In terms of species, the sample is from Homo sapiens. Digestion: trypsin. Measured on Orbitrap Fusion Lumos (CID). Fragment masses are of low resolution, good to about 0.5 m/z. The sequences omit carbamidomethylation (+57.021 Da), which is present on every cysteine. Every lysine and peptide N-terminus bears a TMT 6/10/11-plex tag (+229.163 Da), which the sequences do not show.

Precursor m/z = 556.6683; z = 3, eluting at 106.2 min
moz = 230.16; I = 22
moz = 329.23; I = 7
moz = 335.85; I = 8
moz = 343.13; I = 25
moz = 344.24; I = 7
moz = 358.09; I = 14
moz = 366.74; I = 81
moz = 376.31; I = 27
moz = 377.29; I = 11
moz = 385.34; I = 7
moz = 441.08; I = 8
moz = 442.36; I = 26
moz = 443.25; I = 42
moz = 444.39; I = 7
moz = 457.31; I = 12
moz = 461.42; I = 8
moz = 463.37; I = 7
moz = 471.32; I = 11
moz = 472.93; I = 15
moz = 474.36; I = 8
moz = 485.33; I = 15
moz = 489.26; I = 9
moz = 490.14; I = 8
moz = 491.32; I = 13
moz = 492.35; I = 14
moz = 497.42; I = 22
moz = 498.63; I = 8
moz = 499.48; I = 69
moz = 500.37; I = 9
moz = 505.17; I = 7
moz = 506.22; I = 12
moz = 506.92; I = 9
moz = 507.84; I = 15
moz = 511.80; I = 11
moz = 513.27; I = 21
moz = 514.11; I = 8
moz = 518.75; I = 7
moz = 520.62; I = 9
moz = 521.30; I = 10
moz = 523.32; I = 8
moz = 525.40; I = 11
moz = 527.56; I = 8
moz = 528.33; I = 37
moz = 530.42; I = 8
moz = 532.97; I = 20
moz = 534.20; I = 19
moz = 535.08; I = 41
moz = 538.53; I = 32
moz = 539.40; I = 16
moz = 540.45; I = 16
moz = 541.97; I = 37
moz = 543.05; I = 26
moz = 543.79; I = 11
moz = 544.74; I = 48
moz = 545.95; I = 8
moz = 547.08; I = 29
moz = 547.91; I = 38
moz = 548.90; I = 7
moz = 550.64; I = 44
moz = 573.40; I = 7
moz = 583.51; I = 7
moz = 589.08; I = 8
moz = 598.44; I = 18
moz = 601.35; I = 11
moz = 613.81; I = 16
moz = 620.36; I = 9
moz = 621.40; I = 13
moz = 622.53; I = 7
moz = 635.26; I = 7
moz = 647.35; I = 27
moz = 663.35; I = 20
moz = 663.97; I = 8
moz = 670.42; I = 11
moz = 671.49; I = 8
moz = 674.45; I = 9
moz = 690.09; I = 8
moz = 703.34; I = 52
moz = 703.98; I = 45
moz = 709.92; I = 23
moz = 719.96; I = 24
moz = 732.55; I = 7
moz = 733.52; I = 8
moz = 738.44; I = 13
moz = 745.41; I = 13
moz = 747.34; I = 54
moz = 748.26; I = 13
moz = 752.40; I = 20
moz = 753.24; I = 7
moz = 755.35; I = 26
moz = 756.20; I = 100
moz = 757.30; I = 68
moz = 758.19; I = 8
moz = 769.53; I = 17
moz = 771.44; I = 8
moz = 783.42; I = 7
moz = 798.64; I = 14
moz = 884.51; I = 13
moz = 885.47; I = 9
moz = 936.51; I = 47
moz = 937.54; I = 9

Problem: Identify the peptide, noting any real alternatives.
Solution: LVTMFDKLSR
ID confidence: 0.99

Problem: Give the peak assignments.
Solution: 343.13 b1; 366.74 y4(2+); 442.36 b2; 550.64 p-18(3+); 613.81 y8(2+); 647.35 b7(2+); 663.35 y9(2+); 674.45 b4; 703.98 b8(2+); 732.55 y4; 747.34 b9(2+); 936.51 b6; 937.54 b6 iso1